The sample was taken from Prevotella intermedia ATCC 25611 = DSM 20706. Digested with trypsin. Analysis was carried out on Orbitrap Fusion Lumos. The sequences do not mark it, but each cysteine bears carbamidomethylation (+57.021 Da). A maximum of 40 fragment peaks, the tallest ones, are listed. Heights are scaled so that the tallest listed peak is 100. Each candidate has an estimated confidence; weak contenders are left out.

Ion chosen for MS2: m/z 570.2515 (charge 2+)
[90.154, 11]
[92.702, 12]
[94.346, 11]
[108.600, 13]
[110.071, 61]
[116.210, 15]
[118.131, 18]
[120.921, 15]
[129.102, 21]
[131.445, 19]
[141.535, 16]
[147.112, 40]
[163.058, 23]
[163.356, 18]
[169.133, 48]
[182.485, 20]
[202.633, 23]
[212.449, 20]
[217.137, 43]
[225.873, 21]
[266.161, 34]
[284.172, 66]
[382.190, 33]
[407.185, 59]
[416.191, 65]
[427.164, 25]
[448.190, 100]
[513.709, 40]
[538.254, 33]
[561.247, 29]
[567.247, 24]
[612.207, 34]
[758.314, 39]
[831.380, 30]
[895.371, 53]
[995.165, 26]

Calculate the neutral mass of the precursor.
Neutral mass = 2 × (m/z − 1.00728) = 1138.488 Da.

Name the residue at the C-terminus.
It is lysine (K).

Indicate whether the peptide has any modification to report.
Yes: oxidation on M5.

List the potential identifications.
IMHDM[Oxidation]PDHK, probability 99%

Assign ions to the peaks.
H immonium 110.071 | y1-H2O 129.102 | y1 147.112 | a2 217.137 | y2-H2O 266.161 | y2 284.172 | b3 382.190 | y7-CH4SO^2 416.191 | y7^2 448.190 | y8^2 513.709 | parent-CH4SO^2 538.254 | parent-H2O^2 561.247 | y6 758.314 | y7 895.371